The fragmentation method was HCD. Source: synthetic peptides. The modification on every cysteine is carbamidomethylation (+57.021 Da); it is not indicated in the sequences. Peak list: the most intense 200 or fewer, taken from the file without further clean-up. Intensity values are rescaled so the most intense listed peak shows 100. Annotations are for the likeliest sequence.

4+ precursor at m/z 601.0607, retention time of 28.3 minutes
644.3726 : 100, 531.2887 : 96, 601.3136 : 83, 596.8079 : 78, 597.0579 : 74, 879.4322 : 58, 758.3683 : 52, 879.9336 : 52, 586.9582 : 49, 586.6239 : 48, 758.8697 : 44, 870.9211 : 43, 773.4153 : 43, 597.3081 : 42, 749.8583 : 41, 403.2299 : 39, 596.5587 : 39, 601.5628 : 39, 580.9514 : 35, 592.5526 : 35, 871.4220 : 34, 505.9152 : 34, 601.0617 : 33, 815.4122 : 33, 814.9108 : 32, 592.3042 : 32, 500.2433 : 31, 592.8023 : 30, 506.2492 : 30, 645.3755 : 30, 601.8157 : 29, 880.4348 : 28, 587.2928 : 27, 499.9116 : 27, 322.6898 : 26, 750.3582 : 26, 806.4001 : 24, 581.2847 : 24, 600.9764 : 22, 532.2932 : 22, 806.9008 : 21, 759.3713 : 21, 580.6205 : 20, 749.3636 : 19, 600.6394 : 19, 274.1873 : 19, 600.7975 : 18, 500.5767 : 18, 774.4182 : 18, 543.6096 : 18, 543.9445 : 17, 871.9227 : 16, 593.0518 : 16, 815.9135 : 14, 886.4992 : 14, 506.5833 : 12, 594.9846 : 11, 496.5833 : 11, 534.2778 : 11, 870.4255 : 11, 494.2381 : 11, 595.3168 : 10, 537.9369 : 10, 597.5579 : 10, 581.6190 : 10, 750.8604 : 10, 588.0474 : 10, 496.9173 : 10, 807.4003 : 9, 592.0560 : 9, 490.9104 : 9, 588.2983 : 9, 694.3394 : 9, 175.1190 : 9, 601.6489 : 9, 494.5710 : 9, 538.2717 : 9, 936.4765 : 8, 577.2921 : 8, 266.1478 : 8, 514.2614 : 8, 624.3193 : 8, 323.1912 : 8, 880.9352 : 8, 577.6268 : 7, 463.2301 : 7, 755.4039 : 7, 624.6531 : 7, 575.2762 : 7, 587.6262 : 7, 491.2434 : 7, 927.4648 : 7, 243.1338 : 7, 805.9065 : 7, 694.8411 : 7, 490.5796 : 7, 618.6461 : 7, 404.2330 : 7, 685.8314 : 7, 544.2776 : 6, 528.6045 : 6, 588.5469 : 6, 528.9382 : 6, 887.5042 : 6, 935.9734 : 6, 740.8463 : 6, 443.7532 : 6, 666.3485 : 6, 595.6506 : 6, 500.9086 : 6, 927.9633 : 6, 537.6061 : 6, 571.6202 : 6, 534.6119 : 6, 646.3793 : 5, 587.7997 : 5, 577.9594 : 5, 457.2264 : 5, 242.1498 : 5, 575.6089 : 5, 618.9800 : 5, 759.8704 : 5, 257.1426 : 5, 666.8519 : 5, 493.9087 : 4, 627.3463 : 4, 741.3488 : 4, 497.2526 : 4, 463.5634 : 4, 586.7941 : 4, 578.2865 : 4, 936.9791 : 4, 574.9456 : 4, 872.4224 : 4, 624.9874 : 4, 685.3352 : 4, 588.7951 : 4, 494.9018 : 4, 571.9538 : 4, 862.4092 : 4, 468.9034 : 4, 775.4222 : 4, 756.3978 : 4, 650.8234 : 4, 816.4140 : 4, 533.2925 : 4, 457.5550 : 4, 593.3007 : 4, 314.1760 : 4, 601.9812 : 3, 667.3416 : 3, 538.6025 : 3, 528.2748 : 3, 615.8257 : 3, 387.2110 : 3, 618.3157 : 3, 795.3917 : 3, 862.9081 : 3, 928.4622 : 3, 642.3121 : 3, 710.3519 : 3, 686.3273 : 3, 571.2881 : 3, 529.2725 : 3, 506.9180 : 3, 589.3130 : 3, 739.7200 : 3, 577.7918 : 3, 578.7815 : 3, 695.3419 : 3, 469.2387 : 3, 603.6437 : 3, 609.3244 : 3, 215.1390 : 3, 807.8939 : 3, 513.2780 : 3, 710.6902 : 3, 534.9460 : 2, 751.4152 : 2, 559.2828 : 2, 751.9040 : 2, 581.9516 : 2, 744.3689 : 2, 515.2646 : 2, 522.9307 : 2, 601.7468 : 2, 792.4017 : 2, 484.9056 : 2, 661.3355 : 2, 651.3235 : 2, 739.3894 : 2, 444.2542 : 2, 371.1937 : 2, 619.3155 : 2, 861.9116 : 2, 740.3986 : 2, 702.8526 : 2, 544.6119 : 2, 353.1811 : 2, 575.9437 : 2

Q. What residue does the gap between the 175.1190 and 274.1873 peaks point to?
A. Peak-to-peak difference 99.0683; matches valine (V), residue mass 99.0684.

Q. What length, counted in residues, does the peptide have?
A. The peptide is 20 residues long.

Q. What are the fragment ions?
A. 175.1190 = y1 +R, 274.1873 = y2 +V, 403.2299 = y3 +E, 531.2887 = y4 +Q, 266.1478 = y4^2, 644.3726 = y5 +L, 322.6898 = y5^2, 773.4153 = y6 +E, 387.2110 = y6^2, 886.4992 = y7 +L, 443.7532 = y7^2, 739.3894 = y18^3, 586.7941 = b10^2, 650.8234 = b11^2 +Q, 694.3394 = b12^2 +S, 463.2301 = b12^3, 758.3683 = b13^2 +Q, 505.9152 = b13^3, 814.9108 = b14^2 +L, 543.6096 = b14^3, 879.4322 = b15^2 +E, 586.6239 = b15^3, 935.9734 = b16^2 +L, 624.3193 = b16^3, 513.2780 = y4-H2O, 514.2614 = y4-NH3, 257.1426 = y4-H2O^2, 627.3463 = y5-NH3, 314.1760 = y5-NH3^2, 755.4039 = y6-H2O, 578.2865 = b10-NH3^2, 642.3121 = b11-NH3^2, 685.3352 = b12-H2O^2, 685.8314 = b12-NH3^2, 749.3636 = b13-H2O^2, 749.8583 = b13-NH3^2, 805.9065 = b14-H2O^2, 806.4001 = b14-NH3^2, 870.4255 = b15-H2O^2, 870.9211 = b15-NH3^2, 927.4648 = b16-NH3^2, 596.5587 = prec-H2O^4, 596.8079 = prec-NH3^4, 601.0617 = prec^4, 215.1390 = internal LE-CO, 242.1498 = internal LQ, 243.1338 = internal LE, 353.1811 = internal QLE-H2O, 371.1937 = internal QLE, 323.1912 = y5^2 iso1, 404.2330 = y3 iso1, 444.2542 = y7^2 iso1, 463.5634 = b12^3 iso1, 506.2492 = b13^3 iso1, 506.5833 = b13^3 iso2, 506.9180 = b13^3 iso3, 515.2646 = y4-NH3 iso1, 532.2932 = y4 iso1, 533.2925 = y4 iso2, 543.9445 = b14^3 iso1, 544.2776 = b14^3 iso2, 544.6119 = b14^3 iso3, 586.9582 = b15^3 iso1, 587.2928 = b15^3 iso2, 587.6262 = b15^3 iso3, 597.0579 = prec-NH3^4 iso1, 597.3081 = prec-NH3^4 iso2, 597.5579 = prec-NH3^4 iso3, 601.3136 = prec^4 iso1, 601.5628 = prec^4 iso2, 601.8157 = prec^4 iso3, 624.6531 = b16^3 iso1, 624.9874 = b16^3 iso2, 645.3755 = y5 iso1, 646.3793 = y5 iso2, 651.3235 = b11^2 iso1, 686.3273 = b12-NH3^2 iso1, 694.8411 = b12^2 iso1, 695.3419 = b12^2 iso2, 739.7200 = y18^3 iso1, 750.3582 = b13-NH3^2 iso1, 750.8604 = b13-NH3^2 iso2, 758.8697 = b13^2 iso1, 759.3713 = b13^2 iso2, 759.8704 = b13^2 iso3, 774.4182 = y6 iso1, 775.4222 = y6 iso2, 806.9008 = b14-NH3^2 iso1, 807.4003 = b14-NH3^2 iso2, 815.4122 = b14^2 iso1, 815.9135 = b14^2 iso2, 816.4140 = b14^2 iso3, 871.4220 = b15-NH3^2 iso1, 871.9227 = b15-NH3^2 iso2, 872.4224 = b15-NH3^2 iso3, 879.9336 = b15^2 iso1, 880.4348 = b15^2 iso2, 880.9352 = b15^2 iso3, 887.5042 = y7 iso1, 927.9633 = b16-NH3^2 iso1, 928.4622 = b16-NH3^2 iso2, 936.4765 = b16^2 iso1, 936.9791 = b16^2 iso2

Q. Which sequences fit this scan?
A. QGHDKDLQLHQSQLELQEVR
Probability: 99%
Close rivals: none

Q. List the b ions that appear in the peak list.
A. b10, b11, b12, b13, b14, b15 and b16.

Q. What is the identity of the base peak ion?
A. m/z: 644.3726 | Ion: y5 | Description: the last 5 residues (LQEVR), charge 1+

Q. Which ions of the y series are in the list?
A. y1, y2, y3, y4, y5, y6, y7 and y18.

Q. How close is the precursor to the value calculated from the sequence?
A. The error is -0.4 ppm, given a calculated m/z of 601.0609.